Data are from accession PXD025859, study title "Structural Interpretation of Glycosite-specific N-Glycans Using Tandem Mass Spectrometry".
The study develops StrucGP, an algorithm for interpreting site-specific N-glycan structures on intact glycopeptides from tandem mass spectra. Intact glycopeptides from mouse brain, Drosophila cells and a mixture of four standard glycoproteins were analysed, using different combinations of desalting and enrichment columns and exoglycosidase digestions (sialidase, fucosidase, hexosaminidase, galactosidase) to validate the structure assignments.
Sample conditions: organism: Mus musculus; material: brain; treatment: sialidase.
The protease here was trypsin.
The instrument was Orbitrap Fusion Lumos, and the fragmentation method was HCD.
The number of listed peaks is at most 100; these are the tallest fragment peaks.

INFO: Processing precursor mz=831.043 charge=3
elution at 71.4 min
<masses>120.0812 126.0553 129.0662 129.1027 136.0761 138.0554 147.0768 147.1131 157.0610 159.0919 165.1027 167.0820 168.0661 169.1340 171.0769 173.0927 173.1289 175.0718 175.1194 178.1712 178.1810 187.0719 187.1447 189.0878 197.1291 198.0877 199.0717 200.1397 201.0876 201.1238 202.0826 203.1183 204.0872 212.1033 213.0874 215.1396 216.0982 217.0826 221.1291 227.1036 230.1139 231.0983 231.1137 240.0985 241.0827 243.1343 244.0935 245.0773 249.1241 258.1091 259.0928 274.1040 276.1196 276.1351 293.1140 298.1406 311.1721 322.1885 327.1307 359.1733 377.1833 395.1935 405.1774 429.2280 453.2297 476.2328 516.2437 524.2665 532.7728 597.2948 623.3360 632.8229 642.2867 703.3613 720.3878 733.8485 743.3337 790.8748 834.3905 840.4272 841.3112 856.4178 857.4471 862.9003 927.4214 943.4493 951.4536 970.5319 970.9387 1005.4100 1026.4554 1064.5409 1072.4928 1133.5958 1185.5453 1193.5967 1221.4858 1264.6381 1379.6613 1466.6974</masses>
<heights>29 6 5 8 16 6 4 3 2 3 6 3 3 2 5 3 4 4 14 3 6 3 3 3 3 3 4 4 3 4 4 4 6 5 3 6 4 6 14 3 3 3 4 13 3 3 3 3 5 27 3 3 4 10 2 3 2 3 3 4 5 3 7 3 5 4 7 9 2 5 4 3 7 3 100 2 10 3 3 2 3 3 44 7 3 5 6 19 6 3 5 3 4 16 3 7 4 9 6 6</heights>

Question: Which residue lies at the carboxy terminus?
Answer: Arginine, i.e. R.

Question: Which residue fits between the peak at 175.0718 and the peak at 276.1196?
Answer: The gap is 101.0478, which matches threonine (T), residue mass 101.0477.

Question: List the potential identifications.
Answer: SSTFQSEGSNSDMYLHPVAMFR
Reliability: high, 99%

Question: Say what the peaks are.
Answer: y1 = 175.12 | y2 = 322.19 | y3 = 453.23 | y4 = 524.27 | y5 = 623.34 | y6 = 720.39 | y7 = 857.45 | y7^2+ = 429.23 | y8 = 970.53 | y9 = 1133.60 | y10 = 1264.64 | y10^2+ = 632.82 | y11 = 1379.66 | y12 = 1466.70 | y12^2+ = 733.85 | y13^2+ = 790.87 | y14^2+ = 834.39 | y15^2+ = 862.90 | y16^2+ = 927.42 | y17^2+ = 970.94 | b2 = 175.07 | b3 = 276.12 | y6-NH3 = 703.36 | y7-NH3 = 840.43 | y18-NH3^2+ = 1026.46 | b2-H2O = 157.06 | b3-H2O = 258.11 | b4-H2O = 405.18 | a2 = 147.08 | internal PV-CO = 169.13 | internal ST-H2O = 171.08 | internal EG = 187.07 | internal ST = 189.09 | internal PV = 197.13 | internal QS-H2O = 198.09 | internal SE-H2O = 199.07 | internal SN = 202.08 | internal QS = 216.10 | internal SE = 217.08 | internal TF-CO = 221.13 | internal TF-H2O = 231.11 | internal TF = 249.12 | internal SEG = 274.10 | internal FQ = 276.14 | internal TFQ-H2O = 359.17 | internal TFQ = 377.18 | immonium F = 120.08 | immonium Y = 136.08

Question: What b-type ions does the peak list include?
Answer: b2 and b3.

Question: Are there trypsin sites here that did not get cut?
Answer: It has none.

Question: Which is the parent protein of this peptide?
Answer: Glutamine synthetase (Glul, P15105, Mus musculus), residues 65 to 86.

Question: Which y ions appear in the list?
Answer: y1, y2, y3, y4, y5, y6, y7, y8, y9, y10, y11, y12, y13, y14, y15, y16 and y17.